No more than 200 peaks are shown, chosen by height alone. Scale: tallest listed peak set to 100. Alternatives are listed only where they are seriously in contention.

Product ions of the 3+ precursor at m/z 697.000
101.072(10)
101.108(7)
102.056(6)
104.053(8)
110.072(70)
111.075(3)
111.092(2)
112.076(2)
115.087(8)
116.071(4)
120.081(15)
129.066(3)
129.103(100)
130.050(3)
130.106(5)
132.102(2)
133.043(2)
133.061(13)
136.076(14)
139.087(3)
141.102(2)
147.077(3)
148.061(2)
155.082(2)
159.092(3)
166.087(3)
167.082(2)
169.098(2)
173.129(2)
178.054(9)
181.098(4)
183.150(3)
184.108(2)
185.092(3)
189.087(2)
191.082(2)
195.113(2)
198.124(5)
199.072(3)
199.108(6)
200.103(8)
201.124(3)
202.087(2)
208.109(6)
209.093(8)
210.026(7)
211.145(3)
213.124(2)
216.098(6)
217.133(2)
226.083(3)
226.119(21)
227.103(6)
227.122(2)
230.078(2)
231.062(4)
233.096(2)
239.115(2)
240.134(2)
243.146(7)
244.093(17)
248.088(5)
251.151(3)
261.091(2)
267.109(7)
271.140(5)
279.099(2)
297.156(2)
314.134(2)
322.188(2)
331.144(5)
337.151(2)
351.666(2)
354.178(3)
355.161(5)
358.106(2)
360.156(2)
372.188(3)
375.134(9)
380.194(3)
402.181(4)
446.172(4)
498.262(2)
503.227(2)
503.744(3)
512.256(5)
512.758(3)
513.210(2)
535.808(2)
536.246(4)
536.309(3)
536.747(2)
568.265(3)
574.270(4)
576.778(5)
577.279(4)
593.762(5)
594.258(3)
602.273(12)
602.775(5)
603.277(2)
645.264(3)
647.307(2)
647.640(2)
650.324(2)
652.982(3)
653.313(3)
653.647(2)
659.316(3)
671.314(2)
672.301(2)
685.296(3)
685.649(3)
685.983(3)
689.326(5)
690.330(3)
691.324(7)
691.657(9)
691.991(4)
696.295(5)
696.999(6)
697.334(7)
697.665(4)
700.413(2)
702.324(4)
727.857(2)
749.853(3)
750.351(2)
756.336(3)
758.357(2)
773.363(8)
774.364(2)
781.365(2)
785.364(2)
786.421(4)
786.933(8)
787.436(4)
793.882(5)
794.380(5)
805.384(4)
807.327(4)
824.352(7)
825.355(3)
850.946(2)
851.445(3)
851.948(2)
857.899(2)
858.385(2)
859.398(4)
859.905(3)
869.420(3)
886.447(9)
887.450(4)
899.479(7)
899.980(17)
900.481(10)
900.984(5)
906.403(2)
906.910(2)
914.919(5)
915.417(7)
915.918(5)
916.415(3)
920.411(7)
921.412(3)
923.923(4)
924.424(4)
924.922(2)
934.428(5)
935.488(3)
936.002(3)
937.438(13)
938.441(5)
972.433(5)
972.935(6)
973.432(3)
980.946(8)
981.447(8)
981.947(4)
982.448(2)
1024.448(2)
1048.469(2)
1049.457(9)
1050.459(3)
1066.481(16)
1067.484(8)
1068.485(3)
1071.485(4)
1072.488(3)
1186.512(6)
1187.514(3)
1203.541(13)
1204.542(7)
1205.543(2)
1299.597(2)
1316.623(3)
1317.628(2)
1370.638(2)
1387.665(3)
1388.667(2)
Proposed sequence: KNEMAQALHEIQREYDN (very strong)
PTMs: none; Calculated monoisotopic mass: 2087.9695 Da; Matched intensity: 60%; Bonds covered: 13 of 16; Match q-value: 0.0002
Marked peaks:
* 110.07 = H immonium
* 226.12 = b2-NH3
* 244.09 = internal-NE
* 1066.48 = y8
* 136.08 = Y immonium
* 937.44 = y7
* 1203.54 = y9
* 133.06 = y1
* 602.27 = y9 2+
* 101.07 = Q immonium
* 375.13 = internal-NEM
* 1049.46 = y8-NH3
* 886.45 = b8
* 691.66 = precursor-NH3 3+ 13C
* 200.10 = internal-AQ
* 980.95 = y16 2+
* 981.45 = y16 2+ 13C
* 773.36 = b7
* 104.05 = M immonium
* 1067.48 = y8 13C
* 243.15 = b2
* 101.11 = a1
* 1204.54 = y9 13C
* 691.32 = precursor-NH3 3+
* 915.42 = y15-NH3 2+
* 824.35 = y6
* 267.11 = internal-HE
* 920.41 = y7-NH3
* 697.33 = precursor 3+ 13C
* 697.00 = precursor 3+
* 1186.51 = y9-NH3
* 216.10 = internal-NE-CO
* 102.06 = E immonium
* 972.94 = y16-NH3 2+ 13C
* 331.14 = internal-MAQ
* 512.26 = b9 2+
* 576.78 = b10 2+
* 602.78 = y9 2+ 13C
* 938.44 = y7 13C
* 972.43 = y16-NH3 2+
* 915.92 = y15-NH3 2+ 13C
* 355.16 = b3-NH3
* 793.88 = y13 2+
* 271.14 = internal-AQA
* 248.09 = y2
* 914.92 = y15-H2O 2+
* 593.76 = y9-NH3 2+
* 794.38 = y13 2+ 13C
* 691.99 = precursor-NH3 3+ 13C2
* 924.42 = y15 2+ 13C
* 697.67 = precursor 3+ 13C2
* 402.18 = internal-MAQA
* 923.92 = y15 2+
* 446.17 = internal-NEMA
* 859.40 = y14 2+
* 981.95 = y16 2+ 13C2
* 577.28 = b10 2+ 13C
* 702.32 = b6
* 887.45 = b8 13C
* 807.33 = y6-NH3
* 574.27 = b5
* 231.06 = y2-NH3
* 1050.46 = y8-NH3 13C
* 1387.67 = y11
* 869.42 = b8-NH3
* 1187.51 = y9-NH3 13C
* 1316.62 = y10
* 251.15 = internal-LH
* 756.34 = b7-NH3
* 111.08 = H immonium 13C
* 354.18 = b3-H2O
* 380.19 = internal-LHE
* 372.19 = b3
* 921.41 = y7-NH3 13C
* 825.36 = y6 13C
* 916.42 = y15-NH3 2+ 13C2
* 226.08 = internal-NE-H2O
* 859.91 = y14 2+ 13C
* 503.74 = b9-NH3 2+
* 973.43 = y16-NH3 2+ 13C2
* 1068.49 = y8 13C2
* 749.85 = y12-NH3 2+
* 685.30 = b6-NH3
* 512.76 = b9 2+ 13C
* 568.27 = b10-NH3 2+
* 785.36 = y13-NH3 2+
* 1205.54 = y9 13C2
* 774.36 = b7 13C
* 503.23 = b4
* 227.12 = b2-NH3 13C
* 1388.67 = y11 13C
* 750.35 = y12-NH3 2+ 13C
* 261.09 = internal-EM
* 1299.60 = y10-NH3
* 351.67 = b6 2+
* 924.92 = y15 2+ 13C2
* 758.36 = y12 2+
* 230.08 = y2-H2O
* 603.28 = y9 2+ 13C2
* 239.12 = internal-HE-CO
* 279.10 = internal-YD
* 982.45 = y16 2+ 13C3
* 1317.63 = y10 13C
* 1048.47 = y8-H2O
* 233.10 = internal-EM-CO
* 322.19 = internal-ALH
* 1370.64 = y11-NH3

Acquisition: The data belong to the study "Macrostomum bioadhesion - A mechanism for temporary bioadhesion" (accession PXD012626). Species: Macrostomum lignano. Sample details: strain: DV1; material: tail tissue; extract: deglycosylated. The digestion used Lys-N. Note that the data were acquired on Q Exactive with HCD fragmentation.